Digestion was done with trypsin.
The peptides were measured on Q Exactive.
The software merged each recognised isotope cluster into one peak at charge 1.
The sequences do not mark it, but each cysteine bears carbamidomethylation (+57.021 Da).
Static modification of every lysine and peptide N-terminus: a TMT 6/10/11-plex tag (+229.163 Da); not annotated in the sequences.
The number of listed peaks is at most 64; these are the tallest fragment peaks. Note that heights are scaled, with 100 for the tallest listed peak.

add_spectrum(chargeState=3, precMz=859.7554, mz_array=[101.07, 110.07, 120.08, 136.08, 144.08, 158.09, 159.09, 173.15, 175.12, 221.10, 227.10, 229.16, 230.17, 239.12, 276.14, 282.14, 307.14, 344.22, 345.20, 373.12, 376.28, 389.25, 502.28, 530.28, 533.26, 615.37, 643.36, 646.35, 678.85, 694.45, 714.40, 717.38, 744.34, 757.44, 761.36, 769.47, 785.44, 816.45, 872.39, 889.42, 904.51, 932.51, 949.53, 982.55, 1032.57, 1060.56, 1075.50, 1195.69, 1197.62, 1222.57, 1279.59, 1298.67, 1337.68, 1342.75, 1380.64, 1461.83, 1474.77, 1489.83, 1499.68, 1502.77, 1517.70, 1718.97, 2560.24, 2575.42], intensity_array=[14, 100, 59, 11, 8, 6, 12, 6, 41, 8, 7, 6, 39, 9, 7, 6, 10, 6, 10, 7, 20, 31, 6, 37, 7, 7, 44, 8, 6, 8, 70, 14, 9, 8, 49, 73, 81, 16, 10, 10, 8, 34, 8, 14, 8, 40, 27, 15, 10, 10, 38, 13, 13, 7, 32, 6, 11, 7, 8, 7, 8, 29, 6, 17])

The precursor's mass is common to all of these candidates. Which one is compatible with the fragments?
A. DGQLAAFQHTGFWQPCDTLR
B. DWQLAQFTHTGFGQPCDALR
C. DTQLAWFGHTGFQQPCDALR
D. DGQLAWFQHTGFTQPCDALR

A, DGQLAAFQHTGFWQPCDTLR.

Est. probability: 0.99
Labelled peaks:
110.07	Imm-H
785.44	b6
714.40	b5
120.08	Imm-F
761.36	y6
643.36	b4
175.12	y1
1060.56	b8
230.17	cleaved tag
1279.59	y10
530.28	b3
932.51	b7
1380.64	y11
389.25	y3
1075.50	y8
101.07	Imm-Q
1298.67	b10
1337.68	b11-H2O
159.09	Imm-W
1474.77	a12
1222.57	y9
872.39	y7-NH3
345.20	b1
1197.62	b9
889.42	y7
239.12	int(HT)
744.34	y6-NH3
904.51	a7
221.10	int(HT-H2O)
1517.70	y12
1032.57	a8
1499.68	y12-H2O
757.44	a6
1502.77	b12
615.37	a4
373.12	int(PCD)
276.14	int(FQ)
502.28	a3
158.09	y1-NH3